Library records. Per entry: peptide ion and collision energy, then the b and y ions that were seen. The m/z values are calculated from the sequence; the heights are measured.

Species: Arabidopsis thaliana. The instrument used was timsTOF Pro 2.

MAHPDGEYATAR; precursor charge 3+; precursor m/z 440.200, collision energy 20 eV
246.1561: 131 y2
291.1557: 600 y5 2+
305.1261: 545 b6 2+
340.1438: 545 b3
347.2037: 732 y3
418.2408: 863 y4
486.6976: 842 b9 2+
552.2235: 288 b5
581.3042: 626 y5
594.2756: 999 y11 2+
609.2449: 590 b6
738.2875: 853 b7
767.3682: 298 y7
901.3509: 656 b8
972.3880: 116 b9
979.4479: 272 y9

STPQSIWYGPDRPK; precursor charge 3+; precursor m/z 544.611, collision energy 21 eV
335.1876: 999 y6 2+
400.2667: 425 y3
515.2936: 600 y4
566.3009: 526 y9 2+
609.8170: 570 y10 2+
612.3464: 491 y5
669.3679: 302 y6
722.3726: 824 y12 2+
832.4312: 215 y7
1018.5105: 372 y8

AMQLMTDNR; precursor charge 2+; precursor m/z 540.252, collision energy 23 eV
331.1435: 825 b3
404.1888: 726 y3
444.2275: 502 b4
505.2365: 559 y4
636.2770: 732 y5
749.3610: 341 y6
877.4196: 999 y7

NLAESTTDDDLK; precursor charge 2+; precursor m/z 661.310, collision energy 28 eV
228.1343: 566 b2
299.1714: 999 b3
490.2508: 852 y4
515.2460: 661 b5
706.3254: 404 y6
807.3730: 896 y7
894.4051: 889 y8
1023.4477: 624 y9
1094.4847: 419 y10

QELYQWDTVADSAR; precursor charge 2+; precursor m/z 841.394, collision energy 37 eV
258.1085: 976 b2
333.1881: 503 y3
371.1925: 826 b3
519.2521: 598 y5
534.2559: 669 b4
618.3206: 645 y6
662.3144: 661 b5
719.3682: 708 y7
834.3952: 629 y8
848.3937: 488 b6
1020.4745: 732 y9
1064.4684: 692 b8
1148.5331: 999 y10
1311.5964: 433 y11
1424.6804: 79 y12